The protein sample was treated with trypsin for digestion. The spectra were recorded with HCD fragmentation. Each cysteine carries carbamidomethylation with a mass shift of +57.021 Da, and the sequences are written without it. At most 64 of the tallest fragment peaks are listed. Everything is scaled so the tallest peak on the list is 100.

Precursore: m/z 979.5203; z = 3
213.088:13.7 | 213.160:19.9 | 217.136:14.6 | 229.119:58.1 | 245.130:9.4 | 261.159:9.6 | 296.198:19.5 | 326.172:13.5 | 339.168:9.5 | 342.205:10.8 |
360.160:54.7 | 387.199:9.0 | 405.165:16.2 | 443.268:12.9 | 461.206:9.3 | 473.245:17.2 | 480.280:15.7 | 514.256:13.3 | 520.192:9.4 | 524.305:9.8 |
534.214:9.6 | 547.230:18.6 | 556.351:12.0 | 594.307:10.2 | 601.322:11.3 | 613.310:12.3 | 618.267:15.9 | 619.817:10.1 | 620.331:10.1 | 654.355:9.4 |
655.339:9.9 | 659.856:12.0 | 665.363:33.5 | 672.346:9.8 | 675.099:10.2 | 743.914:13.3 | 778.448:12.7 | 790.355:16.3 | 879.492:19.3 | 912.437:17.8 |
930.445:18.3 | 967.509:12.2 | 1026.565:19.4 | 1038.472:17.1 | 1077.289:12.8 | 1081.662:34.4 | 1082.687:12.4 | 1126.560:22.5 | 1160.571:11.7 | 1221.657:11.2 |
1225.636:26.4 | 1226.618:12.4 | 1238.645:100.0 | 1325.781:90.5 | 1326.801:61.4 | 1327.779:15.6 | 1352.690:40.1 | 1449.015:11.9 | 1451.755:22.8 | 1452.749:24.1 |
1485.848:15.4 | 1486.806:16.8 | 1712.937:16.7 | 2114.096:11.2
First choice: LVESATAEEPVVFIVNPDFTLGQFSVK, 0.99
Monoisotopic mass: 2935.5219 Da | Precursor error: +5.8 ppm | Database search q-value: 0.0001 | Neutral mass: 2935.539 Da | Stretches of unproven order: L1-V2, S4-T6, A7-E9, P10-V11, F13-I14, P17-D18, G22-Q23, F24-K27
Labelled peaks: 480.280 (y4), 665.363 (y6), 778.448 (y7), 879.492 (y8), 1026.565 (y9), 1238.645 (y11), 1352.690 (y12), 1451.755 (y13), 213.160 (b2), 342.205 (b3), 601.322 (b6), 930.445 (b9), 1126.560 (b11), 1225.636 (b12), 912.437 (b9-H2O), 296.198 (int. PVV), 326.172 (int. EPV), 443.268 (int. PVVF), 461.206 (int. PDFT), 556.351 (int. PVVFI), 1452.749 (y13 iso1)